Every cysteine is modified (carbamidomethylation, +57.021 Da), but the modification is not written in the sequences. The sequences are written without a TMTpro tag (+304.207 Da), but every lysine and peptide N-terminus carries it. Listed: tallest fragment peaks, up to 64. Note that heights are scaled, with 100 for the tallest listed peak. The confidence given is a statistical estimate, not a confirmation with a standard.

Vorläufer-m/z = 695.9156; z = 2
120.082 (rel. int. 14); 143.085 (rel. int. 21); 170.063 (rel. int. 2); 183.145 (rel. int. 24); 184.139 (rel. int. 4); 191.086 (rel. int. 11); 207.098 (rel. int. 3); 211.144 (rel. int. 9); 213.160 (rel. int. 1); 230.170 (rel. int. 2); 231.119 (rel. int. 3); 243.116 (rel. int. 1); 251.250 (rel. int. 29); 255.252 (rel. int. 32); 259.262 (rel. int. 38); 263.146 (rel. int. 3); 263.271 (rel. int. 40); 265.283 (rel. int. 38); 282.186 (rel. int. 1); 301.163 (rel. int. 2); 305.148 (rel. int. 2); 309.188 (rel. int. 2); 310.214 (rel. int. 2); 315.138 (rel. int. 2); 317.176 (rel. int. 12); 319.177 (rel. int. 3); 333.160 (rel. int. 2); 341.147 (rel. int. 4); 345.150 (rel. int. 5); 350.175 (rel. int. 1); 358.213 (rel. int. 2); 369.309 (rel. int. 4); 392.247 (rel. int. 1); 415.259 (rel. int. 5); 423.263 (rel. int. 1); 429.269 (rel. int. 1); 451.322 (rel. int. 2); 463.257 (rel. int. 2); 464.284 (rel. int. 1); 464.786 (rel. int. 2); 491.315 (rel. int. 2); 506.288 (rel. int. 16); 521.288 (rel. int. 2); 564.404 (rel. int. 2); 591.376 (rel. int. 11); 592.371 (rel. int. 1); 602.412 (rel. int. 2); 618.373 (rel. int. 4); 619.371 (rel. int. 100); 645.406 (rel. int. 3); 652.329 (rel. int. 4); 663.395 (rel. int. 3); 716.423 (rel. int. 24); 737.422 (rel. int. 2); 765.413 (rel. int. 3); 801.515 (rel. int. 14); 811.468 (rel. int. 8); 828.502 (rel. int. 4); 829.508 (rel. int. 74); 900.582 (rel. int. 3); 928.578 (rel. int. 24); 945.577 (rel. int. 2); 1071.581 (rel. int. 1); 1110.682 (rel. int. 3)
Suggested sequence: SGGLPLVLSML (high)
Chemical formula: C57[13C]7H112N12[15N]2O17S | Explained intensity: 42% | Bonds covered: 7 of 10 | Peptide ends: one end was not made by the enzyme | Order taken from the database: S9-L11
Assignments:
619.371	b4
829.508	b6
928.578	b7
716.423	b5
506.288	b3
801.515	a6
591.376	a4
900.582	a7
1110.682	b9-H2O
310.214	int(PLV)
463.257	y4
350.175	y3
392.247	b1

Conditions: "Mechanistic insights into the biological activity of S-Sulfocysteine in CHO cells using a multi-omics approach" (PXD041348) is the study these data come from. Sample species: Cricetulus griseus. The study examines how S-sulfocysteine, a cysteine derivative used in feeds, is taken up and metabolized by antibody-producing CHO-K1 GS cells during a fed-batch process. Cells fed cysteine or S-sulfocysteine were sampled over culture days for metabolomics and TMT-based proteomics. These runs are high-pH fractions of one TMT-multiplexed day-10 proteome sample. Sample details: run type: fraction series; strain: CHO-K1 GS; material: cells; extract: tryptic peptides, high pH reversed-phase fraction; fraction: fraction 4. Digestion: trypsin. Which instrument? timsTOF Pro.